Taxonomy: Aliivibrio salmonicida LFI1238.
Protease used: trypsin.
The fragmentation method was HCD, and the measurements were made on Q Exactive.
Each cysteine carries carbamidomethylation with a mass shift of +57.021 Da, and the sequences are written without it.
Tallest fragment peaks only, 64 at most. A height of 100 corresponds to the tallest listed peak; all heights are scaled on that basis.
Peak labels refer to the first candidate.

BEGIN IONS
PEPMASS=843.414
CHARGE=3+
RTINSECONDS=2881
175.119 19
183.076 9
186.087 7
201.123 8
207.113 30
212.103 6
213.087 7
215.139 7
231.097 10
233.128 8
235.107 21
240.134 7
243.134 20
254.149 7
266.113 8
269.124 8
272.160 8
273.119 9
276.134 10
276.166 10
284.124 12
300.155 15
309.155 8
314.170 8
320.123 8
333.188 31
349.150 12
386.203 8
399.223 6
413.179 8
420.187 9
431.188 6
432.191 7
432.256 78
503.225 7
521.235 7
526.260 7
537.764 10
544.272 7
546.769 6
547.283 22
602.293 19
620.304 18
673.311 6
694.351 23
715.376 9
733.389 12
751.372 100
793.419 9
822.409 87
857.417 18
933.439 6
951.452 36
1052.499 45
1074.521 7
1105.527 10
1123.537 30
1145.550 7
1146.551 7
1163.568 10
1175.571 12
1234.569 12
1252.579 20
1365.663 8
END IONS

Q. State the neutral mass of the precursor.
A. 2527.220 Da [(m/z − 1.00728) × 3].

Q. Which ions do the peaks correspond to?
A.
y1 175.119
int GQ 186.087
int TV 201.123
a2 207.113
int TE-H2O 213.087
int LE-CO 215.139
int TE 231.097
b2 235.107
int LE 243.134
int ISA-H2O 254.149
int ISA 272.160
int SAN 273.119
int AGF 276.134
y2 276.166
int ALE 314.170
int GFD 320.123
y3 333.188
int YGQ 349.150
int GQTV 386.203
b4 420.187
y4 432.256
b5-H2O 503.225
b5 521.235
y5 547.283
b6-H2O 602.293
b6 620.304
y6 694.351
b7-H2O 715.376
b7 733.389
y7 751.372
y8 822.409
y9-H2O 933.439
y9 951.452
y10 1052.499
b11-H2O 1074.521
y11-H2O 1105.527
y11 1123.537
b12-H2O 1145.550
b12-NH3 1146.551
b12 1163.568
y12-H2O 1234.569
y12 1252.579
y13 1365.663

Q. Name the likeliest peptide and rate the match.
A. AYGQTVISANSALEATEAGFDVGTR
ID confidence: 99%